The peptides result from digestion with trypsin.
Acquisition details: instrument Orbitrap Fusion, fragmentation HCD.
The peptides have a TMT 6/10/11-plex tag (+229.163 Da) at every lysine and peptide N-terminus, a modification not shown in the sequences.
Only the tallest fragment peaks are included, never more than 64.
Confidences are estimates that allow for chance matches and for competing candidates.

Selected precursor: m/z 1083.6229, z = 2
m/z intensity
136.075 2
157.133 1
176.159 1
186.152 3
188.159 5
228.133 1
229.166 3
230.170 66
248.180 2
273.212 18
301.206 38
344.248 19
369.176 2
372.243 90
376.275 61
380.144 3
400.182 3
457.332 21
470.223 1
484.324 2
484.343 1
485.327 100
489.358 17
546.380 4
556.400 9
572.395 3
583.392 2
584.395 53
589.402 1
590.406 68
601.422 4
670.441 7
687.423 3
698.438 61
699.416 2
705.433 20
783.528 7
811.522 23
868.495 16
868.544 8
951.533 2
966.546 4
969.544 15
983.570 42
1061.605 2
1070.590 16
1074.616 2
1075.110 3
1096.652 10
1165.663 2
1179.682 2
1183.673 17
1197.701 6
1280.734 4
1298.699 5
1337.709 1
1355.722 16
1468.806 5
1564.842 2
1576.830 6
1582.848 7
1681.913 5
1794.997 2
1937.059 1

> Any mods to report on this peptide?
No, none to report.

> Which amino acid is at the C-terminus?
Lysine, symbol K.

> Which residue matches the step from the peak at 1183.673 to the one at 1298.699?
The gap comes to 115.026. The residue that fits is aspartate (D), residue mass 115.027.

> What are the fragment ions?
- 376.275: y1+
- 489.358: y2+
- 590.406: y3+
- 705.433: y4+
- 868.495: y5+
- 969.544: y6+
- 1070.590: y7+
- 1183.673: y8+
- 1298.699: y9+
- 1355.722: y10+
- 1468.806: y11+
- 1582.848: y12+
- 1681.913: y13+
- 1794.997: y14+
- 301.206: b1+
- 372.243: b2+
- 485.327: b3+
- 584.395: b4+
- 698.438: b5+
- 811.522: b6+
- 868.544: b7+
- 983.570: b8+
- 1096.652: b9+
- 1197.701: b10+
- 1576.830: b13+
- 572.395: y3-H2O+
- 687.423: y4-H2O+
- 951.533: y6-H2O+
- 1165.663: y8-H2O+
- 1337.709: y10-H2O+
- 1564.842: y12-H2O+
- 966.546: b8-NH3+
- 1179.682: b10-H2O+
- 1280.734: b11-H2O+
- 273.212: a1+
- 344.248: a2+
- 457.332: a3+
- 556.400: a4+
- 670.441: a5+
- 783.528: a6+
- 1074.616: precursor-H2O++
- 1075.110: precursor-NH3++
- 228.133: internal-NL
- 380.144: internal-TYD
- 400.182: internal-NLGD
- 136.075: Imm-Y
- 230.170: cleaved tag

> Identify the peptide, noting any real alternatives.
AALVNLGDLTTYDTIK (confidence 99%)

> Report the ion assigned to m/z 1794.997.
What appears at m/z 1794.997 is y14+, namely the last 14 residues (LVNLGDLTTYDTIK), charge 1+.

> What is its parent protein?
RH64870p (Ucp4A, Q9VX14), residues 217 to 232.

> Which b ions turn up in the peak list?
b1, b2, b3, b4, b5, b6, b7, b8, b9, b10 and b13.

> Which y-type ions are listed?
y1, y2, y3, y4, y5, y6, y7, y8, y9, y10, y11, y12, y13 and y14.